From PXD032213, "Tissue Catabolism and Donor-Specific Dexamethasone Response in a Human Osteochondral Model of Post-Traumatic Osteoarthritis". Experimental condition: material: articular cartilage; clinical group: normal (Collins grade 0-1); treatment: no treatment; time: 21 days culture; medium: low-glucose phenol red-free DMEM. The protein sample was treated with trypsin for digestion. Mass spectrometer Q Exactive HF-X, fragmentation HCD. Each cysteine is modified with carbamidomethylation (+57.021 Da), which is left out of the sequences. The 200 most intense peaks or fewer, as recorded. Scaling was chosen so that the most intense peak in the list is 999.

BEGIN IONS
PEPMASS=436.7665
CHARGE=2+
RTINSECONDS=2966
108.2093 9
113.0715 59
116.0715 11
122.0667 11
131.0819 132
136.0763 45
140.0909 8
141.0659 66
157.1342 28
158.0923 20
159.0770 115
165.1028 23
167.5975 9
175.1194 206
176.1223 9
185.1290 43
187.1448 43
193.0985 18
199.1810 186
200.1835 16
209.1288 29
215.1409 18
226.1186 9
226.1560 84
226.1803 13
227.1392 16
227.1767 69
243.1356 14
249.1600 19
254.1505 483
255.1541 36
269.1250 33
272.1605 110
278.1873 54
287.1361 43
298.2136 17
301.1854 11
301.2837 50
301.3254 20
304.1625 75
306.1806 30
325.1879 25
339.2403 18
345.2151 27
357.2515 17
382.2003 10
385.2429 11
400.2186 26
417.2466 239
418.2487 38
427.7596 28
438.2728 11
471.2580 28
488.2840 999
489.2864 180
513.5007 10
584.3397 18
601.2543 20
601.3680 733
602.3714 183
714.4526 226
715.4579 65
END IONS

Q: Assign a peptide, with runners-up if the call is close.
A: GTLLALER
Certainty: 99%

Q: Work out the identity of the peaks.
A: 131.0819 is a2+ | 141.0659 is b2-H2O+ | 157.1342 is internal LA-CO | 158.0923 is y1-NH3+ | 159.0770 is b2+ | 175.1194 is y1+ | 176.1223 is y1+ isotope | 185.1290 is internal LA | 187.1448 is internal TL-CO | 199.1810 is internal LL-CO | 200.1835 is internal LL-CO isotope | 215.1409 is internal TL | 227.1767 is internal LL | 243.1356 is internal LE | 254.1505 is b3-H2O+ | 255.1541 is b3-H2O+ isotope | 272.1605 is b3+ | 287.1361 is y2-NH3+ | 298.2136 is internal LLA | 301.1854 is y5++ | 304.1625 is y2+ | 357.2515 is a4+ | 385.2429 is b4+ | 400.2186 is y3-NH3+ | 417.2466 is y3+ | 418.2487 is y3+ isotope | 427.7596 is precursor-H2O++ | 471.2580 is y4-NH3+ | 488.2840 is y4+ | 489.2864 is y4+ isotope | 584.3397 is y5-NH3+ | 601.3680 is y5+ | 602.3714 is y5+ isotope | 714.4526 is y6+ | 715.4579 is y6+ isotope